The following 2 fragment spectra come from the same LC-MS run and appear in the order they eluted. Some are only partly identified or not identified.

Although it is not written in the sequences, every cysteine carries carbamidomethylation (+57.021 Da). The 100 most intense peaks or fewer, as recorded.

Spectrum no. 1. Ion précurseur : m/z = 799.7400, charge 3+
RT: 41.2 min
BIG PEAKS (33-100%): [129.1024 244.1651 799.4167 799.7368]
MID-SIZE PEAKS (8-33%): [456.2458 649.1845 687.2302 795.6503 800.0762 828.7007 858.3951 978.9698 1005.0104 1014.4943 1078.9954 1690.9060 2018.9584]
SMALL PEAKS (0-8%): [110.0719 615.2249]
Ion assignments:
| m/z | ion |
|---|---|
| 799.7368 | precursor³⁺ |
| 800.0762 | precursor³⁺+i |
| 858.3951 | y15²⁺ |
| 978.9698 | y17²⁺ |
| 1014.4943 | y18²⁺ |
Best candidate: KIQALQQ[Deamidated]QADEAEDRAQGLQR
Reliability: 15%
Competing matches: KIQALQQQADEAEDRAQ[Deamidated]GLQR (15%); KIQALQQQ[Deamidated]ADEAEDRAQGLQR (10%); KIQALQQQADEAEDRAQGLQ[Deamidated]R (10%)
Positional isomers that this scan does not fully resolve.

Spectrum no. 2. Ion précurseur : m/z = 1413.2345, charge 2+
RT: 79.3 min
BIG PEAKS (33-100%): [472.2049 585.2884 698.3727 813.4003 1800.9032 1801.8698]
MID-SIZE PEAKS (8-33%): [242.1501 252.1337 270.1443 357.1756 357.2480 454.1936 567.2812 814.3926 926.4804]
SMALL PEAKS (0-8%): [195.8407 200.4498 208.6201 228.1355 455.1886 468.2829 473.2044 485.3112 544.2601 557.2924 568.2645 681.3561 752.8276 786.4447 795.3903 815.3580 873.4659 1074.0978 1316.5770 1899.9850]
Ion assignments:
| m/z | ion |
|---|---|
| 242.1501 | a2 |
| 252.1337 | b2-H2O |
| 270.1443 | b2 |
| 357.1756 | b3 |
| 357.2480 | y3 |
| 454.1936 | b4-H2O |
| 468.2829 | y4-NH3 |
| 472.2049 | b4 |
| 473.2044 | b4+i |
| 485.3112 | y4 |
| 557.2924 | a5 |
| 567.2812 | b5-H2O |
| 568.2645 | b5-NH3 |
| 585.2884 | b5 |
| 681.3561 | b6-NH3 |
| 698.3727 | b6 |
| 786.4447 | y7 |
| 795.3903 | b7-H2O |
| 813.4003 | b7 |
| 873.4659 | y8 |
| 926.4804 | b8 |
| 1800.9032 | y16 |
| 1899.9850 | y17 |
Best candidate: [Acetyl]-NLSDLIDLVPSLCEDLLSSVDQPLK
Reliability: 90%
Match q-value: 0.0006

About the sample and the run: The sample analysed here came from Homo sapiens. Protease for the digest: trypsin. The instrument in this experiment was Q Exactive HF.